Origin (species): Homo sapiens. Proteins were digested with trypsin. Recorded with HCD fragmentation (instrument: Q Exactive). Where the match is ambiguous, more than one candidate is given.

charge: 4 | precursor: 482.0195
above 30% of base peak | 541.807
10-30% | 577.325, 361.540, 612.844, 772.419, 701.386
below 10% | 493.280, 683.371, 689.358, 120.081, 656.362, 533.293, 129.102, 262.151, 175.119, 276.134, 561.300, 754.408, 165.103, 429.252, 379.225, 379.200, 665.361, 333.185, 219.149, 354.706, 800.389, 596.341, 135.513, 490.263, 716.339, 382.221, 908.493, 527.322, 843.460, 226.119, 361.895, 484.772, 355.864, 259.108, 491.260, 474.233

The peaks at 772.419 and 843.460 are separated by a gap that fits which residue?
Spacing 71.041 -> alanine (A), residue mass 71.037.

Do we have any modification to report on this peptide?
No, none.

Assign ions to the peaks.
y9^2+	541.81
y10^2+	577.33
y9^3+	361.54
b12^2+	612.84
b8	772.42
b7	701.39
y8^2+	493.28
b7-18	683.37
y12^2+	656.36
y9-17^2+	533.29
y1	175.12
b8-18	754.41
y7^2+	429.25
b6-18	596.34
PQR internal	382.22
b5	527.32
b9	843.46
PQ internal	226.12
y8-17^2+	484.77
y4	491.26
y4-17	474.23

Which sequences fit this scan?
KPLTSSSAAPQRPISTQR (0.99)

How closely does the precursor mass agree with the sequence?
The theoretical value, m/z 482.0195, yields a relative error of -0.1 ppm.